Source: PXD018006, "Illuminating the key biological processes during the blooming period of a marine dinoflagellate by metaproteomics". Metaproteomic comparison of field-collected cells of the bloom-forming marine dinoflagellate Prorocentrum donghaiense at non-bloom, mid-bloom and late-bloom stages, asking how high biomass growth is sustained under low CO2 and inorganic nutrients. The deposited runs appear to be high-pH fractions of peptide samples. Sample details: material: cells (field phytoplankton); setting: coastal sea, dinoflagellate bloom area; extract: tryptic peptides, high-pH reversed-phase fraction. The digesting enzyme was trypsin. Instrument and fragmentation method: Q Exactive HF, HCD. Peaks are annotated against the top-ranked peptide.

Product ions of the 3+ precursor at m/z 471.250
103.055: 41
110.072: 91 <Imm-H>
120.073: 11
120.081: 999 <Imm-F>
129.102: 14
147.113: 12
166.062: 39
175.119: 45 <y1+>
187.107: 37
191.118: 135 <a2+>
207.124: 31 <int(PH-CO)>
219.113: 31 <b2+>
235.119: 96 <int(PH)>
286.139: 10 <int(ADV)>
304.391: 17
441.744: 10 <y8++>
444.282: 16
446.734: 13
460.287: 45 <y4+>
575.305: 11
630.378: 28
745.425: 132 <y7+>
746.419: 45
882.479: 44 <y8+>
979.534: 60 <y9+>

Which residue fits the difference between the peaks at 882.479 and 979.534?
It works out to 97.055, which fits proline (P) (residue mass 97.053).

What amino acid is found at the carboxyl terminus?
Arginine (R).

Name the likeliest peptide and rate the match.
* FADVPHGLDAITR - 99%